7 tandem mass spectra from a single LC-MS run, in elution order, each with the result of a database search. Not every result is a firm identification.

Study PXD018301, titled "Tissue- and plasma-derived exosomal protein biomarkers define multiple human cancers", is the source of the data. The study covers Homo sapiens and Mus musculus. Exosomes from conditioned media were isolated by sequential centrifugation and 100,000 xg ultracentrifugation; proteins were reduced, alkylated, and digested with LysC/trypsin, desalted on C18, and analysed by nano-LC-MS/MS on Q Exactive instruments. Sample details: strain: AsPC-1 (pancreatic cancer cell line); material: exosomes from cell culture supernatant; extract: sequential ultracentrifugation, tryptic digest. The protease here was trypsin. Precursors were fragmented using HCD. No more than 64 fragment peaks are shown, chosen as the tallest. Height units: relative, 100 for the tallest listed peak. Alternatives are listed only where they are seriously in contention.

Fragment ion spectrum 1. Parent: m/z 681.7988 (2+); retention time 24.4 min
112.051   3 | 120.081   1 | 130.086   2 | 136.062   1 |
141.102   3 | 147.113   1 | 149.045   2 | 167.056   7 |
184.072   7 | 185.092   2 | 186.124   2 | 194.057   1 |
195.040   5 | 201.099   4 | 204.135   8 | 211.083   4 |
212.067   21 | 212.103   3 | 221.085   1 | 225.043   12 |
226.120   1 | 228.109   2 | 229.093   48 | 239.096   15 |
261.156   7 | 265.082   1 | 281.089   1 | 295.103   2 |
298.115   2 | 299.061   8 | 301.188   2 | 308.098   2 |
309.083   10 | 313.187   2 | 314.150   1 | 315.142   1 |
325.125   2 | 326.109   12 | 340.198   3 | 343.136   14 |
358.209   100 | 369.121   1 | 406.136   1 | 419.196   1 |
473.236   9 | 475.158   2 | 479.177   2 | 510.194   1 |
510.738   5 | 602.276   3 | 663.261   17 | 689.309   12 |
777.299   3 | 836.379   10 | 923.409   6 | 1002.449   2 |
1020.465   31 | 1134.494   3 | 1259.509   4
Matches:
* NNNPSFSEDPGK[Carbamidomethyl] | 65%
Fragment assignments: {"y(3)": 358.209, "b(2)": 229.093, "y(9)": 1020.465, "b(2)-NH3": 212.067, "PSFSED internal": 663.261, "b(3)": 343.136, "b(3)-NH3": 326.109, "y(6)": 689.309, "y(7)": 836.379, "y(4)": 473.236, "y(1)": 204.135, "y(2)": 261.156, "y(8)": 923.409, "y(9)^2": 510.738, "b(2)-H2O": 211.083, "a(2)": 201.099, "y(5)": 602.276, "y(3)-H2O": 340.198, "NP internal": 212.103, "b(3)-H2O": 325.125, "PS internal": 185.092, "y(1)-H2O": 186.124, "y(9)-H2O": 1002.449, "FSED internal": 479.177, "a(3)": 315.142, "b(5)-NH3": 510.194, "imm F": 120.081, "PSFS internal": 419.196}

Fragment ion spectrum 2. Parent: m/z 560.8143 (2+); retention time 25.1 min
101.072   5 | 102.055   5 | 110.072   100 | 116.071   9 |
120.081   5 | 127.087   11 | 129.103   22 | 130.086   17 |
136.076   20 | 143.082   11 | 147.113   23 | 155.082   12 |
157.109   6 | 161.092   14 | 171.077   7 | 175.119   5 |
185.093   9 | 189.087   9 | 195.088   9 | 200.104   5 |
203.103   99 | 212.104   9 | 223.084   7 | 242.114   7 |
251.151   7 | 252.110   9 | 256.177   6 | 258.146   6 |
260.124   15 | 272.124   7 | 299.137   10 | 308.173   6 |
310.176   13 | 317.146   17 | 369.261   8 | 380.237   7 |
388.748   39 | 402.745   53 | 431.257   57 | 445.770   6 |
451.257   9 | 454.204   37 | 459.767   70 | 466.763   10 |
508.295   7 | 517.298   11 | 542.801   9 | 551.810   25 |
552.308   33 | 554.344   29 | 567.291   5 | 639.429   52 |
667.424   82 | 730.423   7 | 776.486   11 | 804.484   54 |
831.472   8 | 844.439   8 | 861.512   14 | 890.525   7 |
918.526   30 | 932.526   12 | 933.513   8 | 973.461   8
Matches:
* RVLGQLHGGPS | 99%
Precursor mass error: -0.8 ppm
Share of listed intensity explained: 73%
Cleavage: one end was not made by the enzyme
Fragment assignments: {"imm H": 110.072, "y(2)": 203.103, "b(6)": 667.424, "b(9)^2": 459.767, "b(8)^2": 431.257, "b(7)": 804.484, "b(7)^2": 402.745, "a(6)": 639.429, "y(5)": 454.204, "precursor-H2O^2 13C": 552.308, "b(9)": 918.526, "b(5)": 554.344, "precursor-H2O^2": 551.810, "y(4)": 317.146, "y(3)": 260.124, "b(8)": 861.512, "GP internal": 155.082, "GP-CO internal": 127.087, "a(7)": 776.486, "y(4)-H2O": 299.137, "HG internal": 195.088, "GGP internal": 212.104, "b(9)-NH3^2": 451.257, "HGG internal": 252.110, "y(2)-H2O": 185.093, "b(3)": 369.261, "b(10)^2": 508.295, "y(3)-H2O": 242.114, "LH internal": 251.151, "LHG internal": 308.173, "b(2)": 256.177, "y(6)": 567.291, "imm Q": 101.072}

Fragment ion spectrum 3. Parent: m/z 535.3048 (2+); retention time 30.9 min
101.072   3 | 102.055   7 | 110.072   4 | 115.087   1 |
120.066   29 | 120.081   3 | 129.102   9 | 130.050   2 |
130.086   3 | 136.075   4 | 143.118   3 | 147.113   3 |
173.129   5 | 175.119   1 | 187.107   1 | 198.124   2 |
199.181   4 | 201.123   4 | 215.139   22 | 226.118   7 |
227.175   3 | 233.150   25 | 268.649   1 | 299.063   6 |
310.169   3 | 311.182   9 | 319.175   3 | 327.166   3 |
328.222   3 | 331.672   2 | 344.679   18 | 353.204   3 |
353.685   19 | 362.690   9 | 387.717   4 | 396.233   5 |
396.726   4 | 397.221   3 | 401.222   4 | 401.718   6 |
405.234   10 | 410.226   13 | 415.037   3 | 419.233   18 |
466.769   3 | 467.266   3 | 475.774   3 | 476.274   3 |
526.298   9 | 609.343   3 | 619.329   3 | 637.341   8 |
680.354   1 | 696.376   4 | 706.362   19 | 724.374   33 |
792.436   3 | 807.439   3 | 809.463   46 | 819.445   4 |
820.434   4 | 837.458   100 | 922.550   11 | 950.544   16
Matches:
* GPRPQTSLLT | 99%
Precursor mass error: +2.1 ppm
Share of listed intensity explained: 81%
Cleavage: one end was not made by the enzyme
Fragment assignments: {"b(8)": 837.458, "a(8)": 809.463, "b(7)": 724.374, "y(1)": 120.066, "y(2)": 233.150, "y(2)-H2O": 215.139, "b(7)-H2O^2": 353.685, "b(7)-H2O": 706.362, "b(8)^2": 419.233, "b(9)": 950.544, "b(8)-H2O^2": 410.226, "a(9)": 922.550, "b(7)^2": 362.690, "precursor-H2O^2": 526.298, "b(3)": 311.182, "b(6)": 637.341, "PQ internal": 226.118, "y(1)-H2O": 102.055, "SL-CO internal": 173.129, "LL-CO internal": 199.181, "a(7)": 696.376, "b(8)-H2O": 819.445, "b(8)-NH3": 820.434, "SL internal": 201.123, "b(6)^2": 319.175, "b(6)-H2O": 619.329, "b(9)^2 13C": 476.274, "b(6)-H2O^2": 310.169, "b(9)^2": 475.774, "LL internal": 227.175, "y(3)-H2O": 328.222, "b(9)-NH3^2": 467.266, "a(6)": 609.343, "imm Q": 101.072, "PQT internal": 327.166, "b(9)-H2O^2": 466.769, "PQ-CO internal": 198.124, "b(5)^2": 268.649}

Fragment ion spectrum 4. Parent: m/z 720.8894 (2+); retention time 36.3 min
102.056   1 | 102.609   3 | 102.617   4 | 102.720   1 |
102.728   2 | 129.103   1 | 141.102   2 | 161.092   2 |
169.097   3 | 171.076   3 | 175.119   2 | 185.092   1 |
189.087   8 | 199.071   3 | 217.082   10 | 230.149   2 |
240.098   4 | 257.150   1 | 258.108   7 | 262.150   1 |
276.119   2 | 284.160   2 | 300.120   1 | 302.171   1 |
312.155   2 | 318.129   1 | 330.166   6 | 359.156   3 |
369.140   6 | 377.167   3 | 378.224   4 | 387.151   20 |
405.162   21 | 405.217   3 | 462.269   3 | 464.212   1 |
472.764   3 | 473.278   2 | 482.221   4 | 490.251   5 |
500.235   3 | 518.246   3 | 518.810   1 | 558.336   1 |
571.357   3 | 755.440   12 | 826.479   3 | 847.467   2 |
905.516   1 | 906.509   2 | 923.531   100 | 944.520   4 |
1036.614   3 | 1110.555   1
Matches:
* STSEIPAPSPIVSR | 99%
Precursor mass error: +1.6 ppm
Share of listed intensity explained: 83%
Cleavage: one end was not made by the enzyme
Fragment assignments: {"y(9)": 923.531, "b(4)": 405.162, "b(4)-H2O": 387.151, "y(7)": 755.440, "SE internal": 217.082, "b(2)": 189.087, "b(3)-H2O": 258.108, "SEI internal": 330.166, "a(5)": 490.251, "y(7)^2": 378.224, "b(5)-H2O": 500.235, "SE-H2O internal": 199.071, "b(2)-H2O": 171.076, "PA internal": 169.097, "b(5)": 518.246, "a(4)": 377.167, "y(8)": 826.479, "y(10)": 1036.614, "y(9)^2": 462.269, "y(5)": 571.357, "SEI-H2O internal": 312.155, "y(9)-NH3": 906.509, "a(2)": 161.092, "PA-CO internal": 141.102, "b(3)": 276.119, "y(1)": 175.119, "TSE-H2O internal": 300.120, "y(2)": 262.150, "PS internal": 185.092, "y(9)-H2O": 905.516, "y(10)^2": 518.810, "TSE internal": 318.129, "imm E": 102.056}

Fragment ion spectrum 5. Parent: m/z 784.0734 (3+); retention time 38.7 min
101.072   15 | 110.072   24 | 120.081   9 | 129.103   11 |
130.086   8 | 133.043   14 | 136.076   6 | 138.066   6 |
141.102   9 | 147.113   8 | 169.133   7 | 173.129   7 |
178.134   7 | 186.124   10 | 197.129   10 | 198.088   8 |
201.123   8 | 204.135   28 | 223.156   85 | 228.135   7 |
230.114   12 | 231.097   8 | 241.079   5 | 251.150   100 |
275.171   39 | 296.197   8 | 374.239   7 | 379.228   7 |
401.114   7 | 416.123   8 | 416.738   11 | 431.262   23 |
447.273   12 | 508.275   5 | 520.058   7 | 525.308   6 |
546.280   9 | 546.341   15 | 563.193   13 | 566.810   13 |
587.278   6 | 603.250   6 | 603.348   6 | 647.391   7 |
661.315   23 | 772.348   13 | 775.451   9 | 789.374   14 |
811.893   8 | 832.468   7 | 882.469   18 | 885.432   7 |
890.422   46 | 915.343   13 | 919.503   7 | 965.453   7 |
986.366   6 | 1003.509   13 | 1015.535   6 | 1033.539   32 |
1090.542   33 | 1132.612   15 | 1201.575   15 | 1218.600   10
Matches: no reliable match

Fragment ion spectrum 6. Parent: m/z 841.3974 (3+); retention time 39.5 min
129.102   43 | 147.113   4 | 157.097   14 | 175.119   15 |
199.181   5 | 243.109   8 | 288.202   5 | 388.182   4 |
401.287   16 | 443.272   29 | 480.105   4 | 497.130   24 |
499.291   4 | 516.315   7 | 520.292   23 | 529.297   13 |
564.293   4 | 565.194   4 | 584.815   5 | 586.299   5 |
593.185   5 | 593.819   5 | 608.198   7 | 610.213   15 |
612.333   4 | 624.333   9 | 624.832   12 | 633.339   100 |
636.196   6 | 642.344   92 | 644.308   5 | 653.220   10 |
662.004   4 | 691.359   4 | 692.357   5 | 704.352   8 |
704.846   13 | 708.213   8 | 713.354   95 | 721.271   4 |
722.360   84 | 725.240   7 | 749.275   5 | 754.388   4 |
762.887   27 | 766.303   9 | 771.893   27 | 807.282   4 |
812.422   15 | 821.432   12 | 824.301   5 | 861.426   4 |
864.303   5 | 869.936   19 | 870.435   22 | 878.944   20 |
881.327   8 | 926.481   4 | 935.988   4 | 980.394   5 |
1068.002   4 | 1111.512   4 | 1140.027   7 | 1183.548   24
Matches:
* GVSGSC[Trioxidation]NIDVVC[Carbamidomethyl]PEGDGRRDIIR | 90%
Precursor mass error: +2.2 ppm
Share of listed intensity explained: 81%
Protein: Protease 1 (P15636)
Organism: Achromobacter lyticus
Fragment assignments: {"y(11)-H2O^2": 633.339, "y(12)-H2O^2": 713.354, "y(11)^2": 642.344, "y(12)^2": 722.360, "a(2)": 129.102, "y(7)^2": 443.272, "y(13)-H2O^2": 762.887, "y(13)^2": 771.893, "y(21)^2": 1183.548, "y(9)-H2O^2": 520.292, "y(15)-NH3^2": 870.435, "y(15)^2": 878.944, "y(15)-H2O^2": 869.936, "y(3)": 401.287, "y(14)-H2O^2": 812.422, "y(1)": 175.119, "b(2)": 157.097, "y(9)^2": 529.297, "y(14)^2": 821.432, "b(7)": 653.220, "b(8)": 766.303, "b(9)": 881.327, "y(4)": 516.315, "y(20)^2": 1140.027, "b(7)-NH3": 636.196, "b(10)": 980.394, "b(9)-NH3": 864.303, "b(8)-NH3": 749.275, "y(10)-H2O^2": 584.815, "y(10)^2": 593.819, "y(2)": 288.202, "y(18)^2": 1068.002, "y(19)^2": 1111.512, "y(16)-H2O^2": 926.481, "b(5)": 388.182, "y(4)-NH3": 499.291}

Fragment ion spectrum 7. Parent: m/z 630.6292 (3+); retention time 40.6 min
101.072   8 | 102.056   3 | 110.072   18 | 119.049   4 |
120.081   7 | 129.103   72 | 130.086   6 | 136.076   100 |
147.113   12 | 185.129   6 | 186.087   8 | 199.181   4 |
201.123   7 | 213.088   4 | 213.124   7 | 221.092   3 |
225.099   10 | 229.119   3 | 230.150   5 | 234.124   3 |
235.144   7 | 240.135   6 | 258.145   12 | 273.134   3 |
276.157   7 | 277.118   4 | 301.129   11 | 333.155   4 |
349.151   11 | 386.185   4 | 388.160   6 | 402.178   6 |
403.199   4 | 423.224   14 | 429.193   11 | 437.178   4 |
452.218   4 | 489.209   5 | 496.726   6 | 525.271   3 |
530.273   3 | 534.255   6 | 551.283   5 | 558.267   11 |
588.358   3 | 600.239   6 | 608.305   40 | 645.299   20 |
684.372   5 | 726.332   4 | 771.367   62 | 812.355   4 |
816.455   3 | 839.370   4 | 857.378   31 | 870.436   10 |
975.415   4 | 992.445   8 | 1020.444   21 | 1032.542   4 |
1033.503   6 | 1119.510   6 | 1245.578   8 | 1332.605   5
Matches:
* [Carbamidomethyl]-VTYHSPDYVYGQFEK | 55%
* VTYH[Carbamidomethyl]SPDYVYGQFEK | 15%
Fragment assignments (best match): {"imm Y": 136.076, "a(1)": 129.103, "y(6)": 771.367, "y(5)": 608.305, "b(7)": 857.378, "b(8)": 1020.444, "b(5)": 645.299, "imm H": 110.072, "y(3)": 423.224, "y(1)": 147.113, "b(2)": 258.145, "YH internal": 301.129, "YGQ internal": 349.151, "b(4)": 558.267, "b(7)^2": 429.193, "y(7)": 870.436, "HS internal": 225.099, "y(10)": 1245.578, "imm Q": 101.072, "GQ internal": 186.087, "a(8)": 992.445, "imm F": 120.081, "y(2)": 276.157, "y(8)": 1033.503, "b(2)-H2O": 240.135, "y(4)-NH3": 534.255, "y(1)-NH3": 130.086, "b(9)": 1119.510, "TYH internal": 402.178, "YHS internal": 388.160, "a(2)": 230.150, "y(11)": 1332.605, "y(4)": 551.283, "TYHS internal": 489.209, "HSPD internal": 437.178, "PD internal": 213.088, "FE internal": 277.118, "b(7)-H2O": 839.370, "y(12)-H2O^2": 726.332, "y(6)^2": 386.185, "GQF internal": 333.155, "b(3)-H2O": 403.199, "a(4)": 530.273, "YG internal": 221.092, "YH-CO internal": 273.134, "imm E": 102.056}